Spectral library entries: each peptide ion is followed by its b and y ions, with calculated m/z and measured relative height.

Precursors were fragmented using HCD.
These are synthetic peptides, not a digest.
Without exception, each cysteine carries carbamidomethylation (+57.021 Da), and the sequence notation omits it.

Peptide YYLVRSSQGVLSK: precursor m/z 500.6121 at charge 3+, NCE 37
147.113 <0.44> = y1
234.145 <1.00> = y2
327.134 <0.19> = b2
347.229 <0.36> = y3
440.218 <0.01> = b3
446.297 <0.03> = y4
481.275 <0.05> = y9²⁺
503.319 <0.08> = y5
530.809 <0.20> = y10²⁺
587.351 <0.77> = y11²⁺
631.377 <0.01> = y6
668.883 <0.28> = y12²⁺
695.388 <0.01> = b5
718.409 <0.01> = y7
805.441 <0.04> = y8
961.543 <0.02> = y9
1054.532 <0.03> = b9
1060.611 <0.02> = y10

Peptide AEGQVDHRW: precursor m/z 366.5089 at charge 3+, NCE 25
201.087 <0.17> = b2
205.097 <0.01> = y1
249.632 <0.03> = y3²⁺
258.108 <0.01> = b3
307.146 <0.04> = y4²⁺
356.680 <0.13> = y5²⁺
361.198 <0.08> = y2
420.709 <0.07> = y6²⁺
449.220 <1.00> = y7²⁺
498.257 <0.42> = y3
513.741 <0.37> = y8²⁺
613.284 <0.34> = y4
712.353 <0.33> = y5
840.411 <0.02> = y6
897.433 <0.01> = y7

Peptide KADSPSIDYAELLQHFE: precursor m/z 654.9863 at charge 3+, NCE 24
148.060 <0.19> = y1
200.139 <0.01> = b2
280.627 <0.01> = y4²⁺
293.645 <0.01> = b6²⁺
295.129 <0.28> = y2
315.166 <0.05> = b3
337.169 <0.16> = y5²⁺
350.187 <0.02> = b7²⁺
393.711 <0.23> = y6²⁺
402.198 <0.13> = b4
407.701 <0.23> = b8²⁺
432.188 <0.64> = y3
458.232 <0.11> = y7²⁺
489.232 <0.43> = b9²⁺
493.751 <0.12> = y8²⁺
499.251 <0.01> = b5
524.751 <0.57> = b10²⁺
560.246 <0.72> = y4
575.282 <0.17> = y9²⁺
586.283 <0.17> = b6
589.272 <0.66> = b11²⁺
632.796 <0.02> = y10²⁺
645.814 <0.43> = b12²⁺
673.330 <1.00> = y5
699.367 <0.21> = b7
702.356 <0.12> = b13²⁺
766.386 <0.03> = b14²⁺
781.380 <0.02> = y13²⁺
786.414 <0.54> = y6
814.394 <0.65> = b8
834.915 <0.27> = b15²⁺
908.449 <0.17> = b16²⁺
915.457 <0.47> = y7
977.457 <0.32> = b9
986.494 <0.21> = y8
1048.495 <0.22> = b10
1149.557 <0.04> = y9
1177.537 <0.34> = b11
1264.584 <0.01> = y10
1290.621 <0.04> = b12

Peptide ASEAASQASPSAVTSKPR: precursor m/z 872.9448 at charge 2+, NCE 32
159.076 <0.07> = b2
272.172 <0.14> = y2
288.119 <0.21> = b3
359.156 <0.14> = b4
430.193 <0.17> = b5
471.772 <0.14> = y9²⁺
487.299 <0.12> = y4
550.807 <0.12> = y11²⁺
658.352 <0.17> = y13²⁺
716.321 <0.15> = b8
729.389 <0.13> = y15²⁺
942.537 <1.00> = y9
1029.569 <1.00> = y10
1100.606 <0.77> = y11
1228.664 <0.26> = y12
1315.696 <0.49> = y13
1386.734 <0.16> = y14

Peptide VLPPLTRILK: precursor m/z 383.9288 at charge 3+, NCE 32
147.113 <0.10> = y1
213.160 <0.17> = b2
260.197 <0.04> = y2
372.261 <0.03> = y6²⁺
420.787 <0.79> = y7²⁺
469.313 <0.51> = y8²⁺
502.337 <0.05> = b9²⁺
529.382 <0.02> = y4
630.430 <0.29> = y5
743.514 <0.35> = y6
840.567 <1.00> = y7

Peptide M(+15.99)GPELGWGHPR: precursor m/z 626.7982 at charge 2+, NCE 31
175.119 <0.07> = y1
205.064 <0.10> = b2
272.172 <0.47> = y2
302.117 <0.04> = b3
355.180 <0.01> = y6²⁺
409.231 <0.09> = y3
411.722 <0.03> = y7²⁺
431.159 <0.14> = b4
466.252 <0.29> = y4
476.243 <0.01> = y8²⁺
524.770 <0.38> = y9²⁺
544.244 <0.06> = b5
553.281 <0.10> = y10²⁺
601.265 <0.02> = b6
652.331 <0.19> = y5
709.353 <1.00> = y6
787.344 <0.01> = b7
822.437 <0.40> = y7
844.366 <0.01> = b8
951.480 <0.11> = y8
981.425 <0.07> = b9
1048.532 <0.20> = y9
1105.554 <0.14> = y10

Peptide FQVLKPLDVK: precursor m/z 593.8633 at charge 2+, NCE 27
147.113 <0.27> = y1
246.181 <0.50> = y2
276.134 <1.00> = b2
361.208 <0.06> = y3
375.203 <0.49> = b3
456.300 <0.16> = y8²⁺
471.276 <0.05> = b8²⁺
474.292 <0.01> = y4
488.287 <0.13> = b4
520.329 <0.18> = y9²⁺
571.345 <0.52> = y5
616.382 <0.03> = b5
699.440 <0.26> = y6
812.524 <0.46> = y7
826.519 <0.03> = b7
911.592 <0.73> = y8
941.545 <0.37> = b8
1039.651 <0.01> = y9
1040.614 <0.15> = b9

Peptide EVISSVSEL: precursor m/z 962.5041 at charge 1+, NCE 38
132.102 <0.02> = y1
229.118 <1.00> = b2
342.202 <0.18> = b3
348.177 <0.03> = y3
429.234 <0.05> = b4
516.266 <0.01> = b5